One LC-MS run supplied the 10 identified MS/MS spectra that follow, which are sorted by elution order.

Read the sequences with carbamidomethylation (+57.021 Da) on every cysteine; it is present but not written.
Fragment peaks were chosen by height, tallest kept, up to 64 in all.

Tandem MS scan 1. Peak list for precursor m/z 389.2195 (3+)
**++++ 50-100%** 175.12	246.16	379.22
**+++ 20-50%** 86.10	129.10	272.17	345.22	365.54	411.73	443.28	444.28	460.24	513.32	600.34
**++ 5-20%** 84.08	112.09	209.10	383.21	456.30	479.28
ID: AHKTQSGALPR - high
Monoisotopic mass: 1164.6364 Da
Taxon: Pseudomonas putida
Order not fixed by the main ion series: K3-Q5, A8-L9
Labelled peaks:
ion	m/z
y1	175.12
y2	272.17
y4	456.30
y5	513.32
y6	600.34
y9^2	479.28
y10^3	365.54
b2	209.10
immonium K-NH3	84.08
immonium L/I	86.10
immonium R-NH3	112.09

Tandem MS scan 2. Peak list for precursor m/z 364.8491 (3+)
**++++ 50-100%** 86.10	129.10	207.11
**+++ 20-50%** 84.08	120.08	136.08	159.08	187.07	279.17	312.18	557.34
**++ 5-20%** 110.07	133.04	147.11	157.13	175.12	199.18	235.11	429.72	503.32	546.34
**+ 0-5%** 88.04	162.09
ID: SFDADPANKK - fairly high
Monoisotopic mass: 1091.5247 Da
Taxon: Pseudomonas putida
Order not fixed by the main ion series: S1-F2, D3-D5, P6-K9
Labelled peaks:
ion	m/z
y1	147.11
y5	557.34
y5^2	279.17
y8^2	429.72
b2	235.11
y1-H2O	129.10
a2	207.11
immonium K-NH3	84.08
immonium D	88.04
immonium F	120.08

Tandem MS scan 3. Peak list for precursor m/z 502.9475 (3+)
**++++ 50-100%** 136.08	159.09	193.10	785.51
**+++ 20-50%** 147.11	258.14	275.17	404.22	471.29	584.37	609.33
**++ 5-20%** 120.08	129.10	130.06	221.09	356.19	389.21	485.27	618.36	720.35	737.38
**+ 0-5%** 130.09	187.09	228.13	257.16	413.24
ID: KSALALWQAEYVK - fairly high
Monoisotopic mass: 1505.8242 Da
Taxon: Pseudomonas putida
Order not fixed by the main ion series: K1-A5, A9-V12
Labelled peaks:
ion	m/z
y1	147.11
y5	609.33
y6	737.38
b5	471.29
b6	584.37
y1-H2O	129.10
y1-NH3	130.09
y6-NH3	720.35
immonium Y	136.08
immonium W	159.09

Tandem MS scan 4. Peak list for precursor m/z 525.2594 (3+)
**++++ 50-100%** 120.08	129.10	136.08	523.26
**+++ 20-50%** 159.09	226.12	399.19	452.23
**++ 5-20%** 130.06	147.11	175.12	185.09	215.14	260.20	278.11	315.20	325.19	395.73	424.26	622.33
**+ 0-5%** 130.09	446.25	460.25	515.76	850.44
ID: GGYYPSVDLVAGYGR - fairly high
Monoisotopic mass: 1572.7573 Da
Taxon: Pseudomonas putida
Order not fixed by the main ion series: G1-Y3, Y4-V7, D8-L9, G12-G14
Labelled peaks:
ion	m/z
y1	175.12
y4	452.23
y5	523.26
y6	622.33
y8	850.44
b3	278.11
int. PS	185.09
int. PSVD	399.19
immonium Y	136.08

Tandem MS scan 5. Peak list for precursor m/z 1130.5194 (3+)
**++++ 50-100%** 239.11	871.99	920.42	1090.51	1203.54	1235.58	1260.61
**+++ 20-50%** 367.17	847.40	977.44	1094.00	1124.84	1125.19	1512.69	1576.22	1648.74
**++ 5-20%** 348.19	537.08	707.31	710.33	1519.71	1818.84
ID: THGAGPADNVGPEPEAAGLEMQGLGWHNTFGSGK - fairly high
Monoisotopic mass: 3388.5531 Da
Taxon: Pseudomonas putida
Order not fixed by the main ion series: T1-H2, G3-A4, G5-D8, N9-V10, P12-E13, P14-A17, G18-L19, M21-Q22, G25-W26, H27-F30, G31-K34
Labelled peaks:
ion	m/z
y4	348.19
y8	847.40
y10	1090.51
y12	1260.61
y14	1519.71
y15	1648.74
y17	1818.84
y24^2	1235.58
y32^2	1576.22
b2	239.11
b4	367.17
b8	707.31
b10	920.42
b11	977.44
b13	1203.54
b23^2	1094.00
b30-H2O^2	1512.69
precursor-NH3^3	1124.84

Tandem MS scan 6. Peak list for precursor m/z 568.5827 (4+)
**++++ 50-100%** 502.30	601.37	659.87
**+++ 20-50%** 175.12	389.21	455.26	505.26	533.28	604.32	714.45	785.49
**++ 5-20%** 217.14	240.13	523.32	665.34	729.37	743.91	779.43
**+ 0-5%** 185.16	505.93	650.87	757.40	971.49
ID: HKVILTPLAETDPAALVLVDR - fairly high
Monoisotopic mass: 2270.2998 Da
Taxon: Pseudomonas putida
Order not fixed by the main ion series: H1-D12, P13-A14, V19-D20
Labelled peaks:
ion	m/z
y1	175.12
y3	389.21
y4	502.30
y5	601.37
y6	714.45
y7	785.49
b12^2	659.87
b15^2	779.43
b12-H2O^2	650.87
int. PAA	240.13

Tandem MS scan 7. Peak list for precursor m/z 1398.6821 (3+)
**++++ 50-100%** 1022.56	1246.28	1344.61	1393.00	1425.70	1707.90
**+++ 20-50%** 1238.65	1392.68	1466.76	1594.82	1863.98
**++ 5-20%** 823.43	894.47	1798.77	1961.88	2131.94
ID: LTQDSPGASRDTDYGYAYGLQAGVIQDITDKASVELGYR - fairly high
Monoisotopic mass: 4193.0189 Da
Taxon: Pseudomonas putida
Order not fixed by the main ion series: L1-D13, Y14-A17, G19-L20, Q21-A22, G23-V24, D27-I28, T29-D30, S33-R39
Labelled peaks:
ion	m/z
y7	823.43
y8	894.47
y9	1022.56
y11	1238.65
y13	1466.76
y14	1594.82
y15	1707.90
y17	1863.98
y26^2	1425.70
b13	1344.61
b17	1798.77
b18	1961.88
b20	2131.94
precursor-H2O^3	1392.68
precursor-NH3^3	1393.00

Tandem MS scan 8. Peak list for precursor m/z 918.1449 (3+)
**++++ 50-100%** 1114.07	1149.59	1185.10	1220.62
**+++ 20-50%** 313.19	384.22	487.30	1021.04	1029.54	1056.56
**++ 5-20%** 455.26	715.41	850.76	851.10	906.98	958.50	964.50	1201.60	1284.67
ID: ALQAAADALDAARAELTAANELDLAAGR - high
Monoisotopic mass: 2751.4151 Da
Taxon: Pseudomonas putida
Order not fixed by the main ion series: A1-L2, A11-L16, T17-A18, N20-E21, L22-D23, L24-R28
Labelled peaks:
ion	m/z
y5	487.30
y7	715.41
y9	958.50
y10	1029.54
y12	1201.60
y18^2	906.98
y19^2	964.50
y20^2	1021.04
y21^2	1056.56
y22^2	1114.07
y23^2	1149.59
y24^2	1185.10
y25^2	1220.62
y26^2	1284.67
b3	313.19
b4	384.22
b5	455.26

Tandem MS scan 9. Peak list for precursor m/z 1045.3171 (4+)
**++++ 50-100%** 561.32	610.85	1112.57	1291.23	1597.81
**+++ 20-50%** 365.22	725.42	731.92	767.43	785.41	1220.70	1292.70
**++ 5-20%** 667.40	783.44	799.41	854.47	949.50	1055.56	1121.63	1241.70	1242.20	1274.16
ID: NQQLKLPDIAVIEAVAITEQGHIVPTTSVGNSASFAIFAK - fairly high
Monoisotopic mass: 4177.2423 Da
Taxon: Pseudomonas putida
Order not fixed by the main ion series: N1-L6, P7-A10, V15-I23, P25-V29, N31-S32, S34-I37, F38-K40
Labelled peaks:
ion	m/z
y3	365.22
y7	783.44
y8	854.47
y10	1055.56
y11	1112.57
y16	1597.81
y16^2	799.41
b6	725.42
b10	1121.63
b10^2	561.32
b11	1220.70
b11^2	610.85
b12^2	667.40
b13^2	731.92
b14^2	767.43
b23^2	1241.70
b24^2	1291.23
b23^2 isotope	1242.20

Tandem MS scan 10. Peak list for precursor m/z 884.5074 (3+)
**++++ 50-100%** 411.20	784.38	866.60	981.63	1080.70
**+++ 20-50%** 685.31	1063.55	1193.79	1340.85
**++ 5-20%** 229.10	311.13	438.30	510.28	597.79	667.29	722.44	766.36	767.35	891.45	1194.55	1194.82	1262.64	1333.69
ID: EAQEGGLVPMISVFLVDPLLALVLK - fairly high
Monoisotopic mass: 2650.5019 Da
Taxon: Pseudomonas putida
Order not fixed by the main ion series: E1-L7, P9-V13, P18-K25
Labelled peaks:
ion	m/z
y8	866.60
y9	981.63
y10	1080.70
y11	1193.79
y12	1340.85
b7	685.31
b8	784.38
b3-H2O	311.13
b8-NH3	767.35
int. PM	229.10

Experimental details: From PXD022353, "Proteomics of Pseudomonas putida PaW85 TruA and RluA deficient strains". Source species: Pseudomonas putida KT2440. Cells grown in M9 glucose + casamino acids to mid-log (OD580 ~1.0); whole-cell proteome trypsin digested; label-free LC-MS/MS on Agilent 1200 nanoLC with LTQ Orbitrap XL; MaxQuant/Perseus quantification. The proteins had been digested by trypsin. Measured on LTQ Orbitrap XL.